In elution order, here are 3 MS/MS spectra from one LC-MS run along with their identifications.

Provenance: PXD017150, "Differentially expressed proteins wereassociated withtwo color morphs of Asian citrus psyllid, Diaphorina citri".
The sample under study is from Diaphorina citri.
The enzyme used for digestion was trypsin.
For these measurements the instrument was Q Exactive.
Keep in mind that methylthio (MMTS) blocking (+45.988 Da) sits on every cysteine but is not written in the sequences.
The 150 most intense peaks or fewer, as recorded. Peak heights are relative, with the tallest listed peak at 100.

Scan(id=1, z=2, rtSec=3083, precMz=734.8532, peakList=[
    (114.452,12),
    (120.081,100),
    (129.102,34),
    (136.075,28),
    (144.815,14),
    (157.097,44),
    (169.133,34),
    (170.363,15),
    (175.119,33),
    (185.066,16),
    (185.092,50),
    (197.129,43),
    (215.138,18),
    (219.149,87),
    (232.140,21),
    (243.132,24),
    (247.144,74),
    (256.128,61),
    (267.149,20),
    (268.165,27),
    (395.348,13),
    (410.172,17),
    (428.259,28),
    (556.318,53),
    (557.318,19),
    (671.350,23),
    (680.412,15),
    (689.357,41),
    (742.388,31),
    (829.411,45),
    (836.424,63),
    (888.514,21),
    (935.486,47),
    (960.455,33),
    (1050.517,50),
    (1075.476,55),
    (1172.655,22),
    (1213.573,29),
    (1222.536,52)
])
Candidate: SPAYDVFGLETNR - 90%
Mods: none | Matched intensity: 55% | Cleavages seen: 7 of 12
Assigned peaks:
120.081,imm. F
136.075,imm. Y
157.097,a2
175.119,y1
185.092,b2
215.138,LE-CO internal
219.149,VF-CO internal
243.132,LE internal
247.144,VF internal
256.128,b3
671.350,y6-H2O
689.357,y6
836.424,y7
935.486,y8
1050.517,y9
1213.573,y10

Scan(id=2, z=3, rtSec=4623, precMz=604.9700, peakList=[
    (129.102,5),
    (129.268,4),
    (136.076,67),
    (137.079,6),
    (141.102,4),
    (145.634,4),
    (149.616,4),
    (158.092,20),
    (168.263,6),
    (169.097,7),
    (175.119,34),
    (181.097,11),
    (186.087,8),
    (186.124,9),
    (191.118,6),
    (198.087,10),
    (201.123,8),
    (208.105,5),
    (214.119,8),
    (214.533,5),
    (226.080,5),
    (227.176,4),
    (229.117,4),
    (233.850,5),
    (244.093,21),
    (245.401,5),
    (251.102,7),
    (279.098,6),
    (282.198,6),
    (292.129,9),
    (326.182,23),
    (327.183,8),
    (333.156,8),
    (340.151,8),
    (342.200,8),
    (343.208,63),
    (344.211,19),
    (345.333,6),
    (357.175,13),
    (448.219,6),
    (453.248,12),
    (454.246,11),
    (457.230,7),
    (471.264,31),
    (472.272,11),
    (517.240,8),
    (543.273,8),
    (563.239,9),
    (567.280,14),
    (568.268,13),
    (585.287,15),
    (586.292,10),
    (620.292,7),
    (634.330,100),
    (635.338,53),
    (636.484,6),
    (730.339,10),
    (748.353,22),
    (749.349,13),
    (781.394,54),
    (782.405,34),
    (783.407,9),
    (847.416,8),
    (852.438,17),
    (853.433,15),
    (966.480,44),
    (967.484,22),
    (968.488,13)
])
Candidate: QDLLDYVNAFYQPAR - 99%
Mods: none | Matched intensity: 82% | Cleavages seen: 11 of 14
Assigned peaks:
136.076,imm. Y
137.079,imm. Y 13C
141.102,PA-CO internal
158.092,y1-NH3
169.097,PA internal
175.119,y1
186.087,NA internal
186.124,VN-CO internal
201.123,DL-CO internal
214.119,VN internal
226.080,b2-H2O
227.176,LL internal
229.117,DL internal
244.093,b2
251.102,DY-CO internal
279.098,DY internal
292.129,YQ internal
326.182,y3-NH3
327.183,y3-NH3 13C
333.156,NAF internal
340.151,b3-NH3
342.200,DLL internal
343.208,y3
344.211,y3 13C
357.175,b3
448.219,YVNA internal
457.230,DLLD internal
471.264,y4
472.272,y4 13C
567.280,b5-H2O
568.268,b5-NH3
585.287,b5
586.292,b5 13C
634.330,y5
635.338,y5 13C
730.339,b6-H2O
748.353,b6
749.349,b6 13C
781.394,y6
847.416,b7
852.438,y7
853.433,y7 13C
966.480,y8
967.484,y8 13C
968.488,y8 13C2

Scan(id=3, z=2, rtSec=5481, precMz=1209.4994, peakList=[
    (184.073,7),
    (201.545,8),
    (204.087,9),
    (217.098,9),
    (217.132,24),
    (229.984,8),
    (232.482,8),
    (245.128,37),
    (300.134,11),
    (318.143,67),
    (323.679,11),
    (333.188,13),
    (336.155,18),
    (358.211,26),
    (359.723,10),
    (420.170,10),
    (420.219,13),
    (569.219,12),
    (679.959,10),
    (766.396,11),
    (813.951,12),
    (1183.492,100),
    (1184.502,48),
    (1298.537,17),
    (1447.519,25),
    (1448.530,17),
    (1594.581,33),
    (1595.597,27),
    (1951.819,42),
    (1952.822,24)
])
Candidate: FSTMPFLFCDPNNVCNYASR - 90%
Mods: only the fixed ones | Matched intensity: 75% | Cleavages seen: 7 of 19
Assigned peaks:
217.098,b2-H2O
245.128,y2-NH3
318.143,b3-H2O
333.188,y3
336.155,b3
358.211,PFL internal
1183.492,y10
1184.502,y10 13C
1298.537,y11
1447.519,y12
1448.530,y12 13C
1594.581,y13
1595.597,y13 13C
1951.819,y16
1952.822,y16 13C